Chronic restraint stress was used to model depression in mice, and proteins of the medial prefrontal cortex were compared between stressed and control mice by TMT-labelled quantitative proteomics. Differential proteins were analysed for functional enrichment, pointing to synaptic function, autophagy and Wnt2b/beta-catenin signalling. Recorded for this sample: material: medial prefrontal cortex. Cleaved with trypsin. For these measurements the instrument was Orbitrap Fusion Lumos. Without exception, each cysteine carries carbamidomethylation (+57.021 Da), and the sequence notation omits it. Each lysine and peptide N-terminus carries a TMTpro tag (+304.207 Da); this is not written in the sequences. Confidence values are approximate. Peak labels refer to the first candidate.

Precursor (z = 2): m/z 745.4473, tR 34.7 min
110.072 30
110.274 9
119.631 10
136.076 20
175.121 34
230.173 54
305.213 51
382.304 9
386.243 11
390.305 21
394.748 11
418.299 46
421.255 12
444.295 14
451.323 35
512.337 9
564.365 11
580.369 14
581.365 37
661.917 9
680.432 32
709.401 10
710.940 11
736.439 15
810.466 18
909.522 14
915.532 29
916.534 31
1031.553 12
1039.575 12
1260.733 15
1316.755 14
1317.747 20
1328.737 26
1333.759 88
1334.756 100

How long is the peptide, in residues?
7 amino acid residues.

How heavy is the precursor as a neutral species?
1488.880 Da = 2 × (m/z − 1.00728).

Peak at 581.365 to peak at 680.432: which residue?
gap=99.067; residue=valine (V); residue mass=99.068

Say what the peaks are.
y1 (451.323) | y2 (580.369) | y3 (709.401) | y4 (810.466) | y5 (909.522) | b1 (418.299) | b2 (581.365) | b3 (680.432) | b6 (1039.575) | a1 (390.305) | precursor-H2O++ (736.439) | imm(Y) (136.076)

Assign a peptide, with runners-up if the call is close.
LYVTEEK
Confidence: 0.99

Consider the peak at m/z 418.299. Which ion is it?
For m/z 418.299, the assignment is b1: the first residue (L), charge 1+.